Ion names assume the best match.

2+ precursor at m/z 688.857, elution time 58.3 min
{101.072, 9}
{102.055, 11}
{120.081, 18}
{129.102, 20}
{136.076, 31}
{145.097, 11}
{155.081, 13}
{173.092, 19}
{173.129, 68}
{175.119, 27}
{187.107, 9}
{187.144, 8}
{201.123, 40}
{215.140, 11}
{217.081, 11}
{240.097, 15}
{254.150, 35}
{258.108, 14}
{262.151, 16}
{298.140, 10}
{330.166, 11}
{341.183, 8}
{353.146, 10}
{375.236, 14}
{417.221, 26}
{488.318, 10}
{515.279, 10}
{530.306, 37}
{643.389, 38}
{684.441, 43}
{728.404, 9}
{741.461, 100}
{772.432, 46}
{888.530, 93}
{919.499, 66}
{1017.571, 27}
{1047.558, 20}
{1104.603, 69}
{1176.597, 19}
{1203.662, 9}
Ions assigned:
ion	m/z
y1	175.119
y3	417.221
y4	530.306
y5	643.389
y6	772.432
y7	919.499
y8	1047.558
y9	1176.597
b2	201.123
b3	330.166
y8-H2O++	515.279
a2	173.129
int(EQ-H2O)	240.097
int(EQ)	258.108
imm Q	101.072
imm E	102.055
imm F	120.081
Best candidate: SLEQFEILNQR - 90%
Mods: none
Theoretical neutral mass: 1375.7096 Da
Bond coverage: 8 of 10
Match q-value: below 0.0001
Order not shown by the fragments: S1-L2, N9-Q10

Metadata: Organism of origin: Maribacter sp. MAR_2009_72. Cells pelleted, bead-beating lysis, short SDS-PAGE run, in-gel trypsin digestion, C18 desalting; EASY-nLC 1200 with self-packed C18 column, 85 min gradient, Q Exactive HF data-dependent top 15 acquisition, label-free quantification. Conditions of this sample: strain: MAR_2009_72 (DSM 29384); material: cells; medium: HaHa_100V with 0.3 g/L casamino acids; treatment: galactose; dose: 2 g/L; time: harvest at OD600 0.25. Protease: trypsin. Instrument = Q Exactive HF; fragmentation = HCD.